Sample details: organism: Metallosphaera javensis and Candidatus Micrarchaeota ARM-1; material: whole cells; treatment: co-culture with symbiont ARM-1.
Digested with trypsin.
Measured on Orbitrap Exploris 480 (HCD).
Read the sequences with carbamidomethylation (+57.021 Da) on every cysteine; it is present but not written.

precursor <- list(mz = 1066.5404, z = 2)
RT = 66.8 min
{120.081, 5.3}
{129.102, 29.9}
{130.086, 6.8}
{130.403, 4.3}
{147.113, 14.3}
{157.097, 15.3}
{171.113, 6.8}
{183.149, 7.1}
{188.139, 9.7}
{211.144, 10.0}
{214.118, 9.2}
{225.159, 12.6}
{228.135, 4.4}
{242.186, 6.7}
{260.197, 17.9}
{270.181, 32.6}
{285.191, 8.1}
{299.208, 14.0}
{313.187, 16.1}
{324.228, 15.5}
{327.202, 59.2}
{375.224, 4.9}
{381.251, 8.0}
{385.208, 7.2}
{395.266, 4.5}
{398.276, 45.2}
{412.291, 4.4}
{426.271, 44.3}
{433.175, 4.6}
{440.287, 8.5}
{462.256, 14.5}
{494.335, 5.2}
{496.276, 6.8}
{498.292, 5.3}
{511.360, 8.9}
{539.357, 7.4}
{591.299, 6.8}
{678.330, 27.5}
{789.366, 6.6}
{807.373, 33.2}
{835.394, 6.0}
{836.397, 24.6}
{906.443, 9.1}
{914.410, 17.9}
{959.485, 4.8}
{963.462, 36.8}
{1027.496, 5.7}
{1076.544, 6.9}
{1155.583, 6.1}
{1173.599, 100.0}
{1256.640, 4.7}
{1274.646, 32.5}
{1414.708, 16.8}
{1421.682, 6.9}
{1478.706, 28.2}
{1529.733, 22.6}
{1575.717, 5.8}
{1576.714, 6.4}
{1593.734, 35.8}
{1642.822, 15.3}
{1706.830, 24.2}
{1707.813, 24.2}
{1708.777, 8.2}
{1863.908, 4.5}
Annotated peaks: y(1) +K at 147.113; y(2) +I at 260.197; y(3) +D at 375.224; y(4) +S at 462.256; y(5) +E at 591.299; y(6) +S at 678.330; y(7) +E at 807.373; y(8) +V at 906.443; y(9) +G at 963.462; y(10) +L at 1076.544; y(11) +P at 1173.599; y(12) +T at 1274.646; y(13) +M(ox) at 1421.682; y(14) +G at 1478.706; y(15) +D at 1593.734; b(2) +GV at 157.097; b(3) +L at 270.181; b(4) +G at 327.202; b(5) +V at 426.271; b(6) +I at 539.357; b(10) at 959.485; y(1)-NH3 at 130.086; y(7)-H2O at 789.366; y(11)-H2O at 1155.583; y(12)-H2O at 1256.640; y(14)-CH4SO at 1414.708; y(15)-CH4SO at 1529.733; y(15)-H2O at 1575.717; y(15)-NH3 at 1576.714; y(16)-CH4SO at 1642.822; a(2) at 129.102; a(3) at 242.186; a(4) at 299.208; a(5) at 398.276; a(6) at 511.360; internal LG at 171.113; internal PL-CO at 183.149; internal PL at 211.144; internal GVID at 385.208; internal IDGM(ox) at 433.175; internal PLGVE at 496.276
Call: GVLGVIDGM(ox)TPLGVESESDIK (firm)
Molecular formula: C91H154N22O34S
Monoisotopic mass: 2131.0719 Da
Precursor error: -2.6 ppm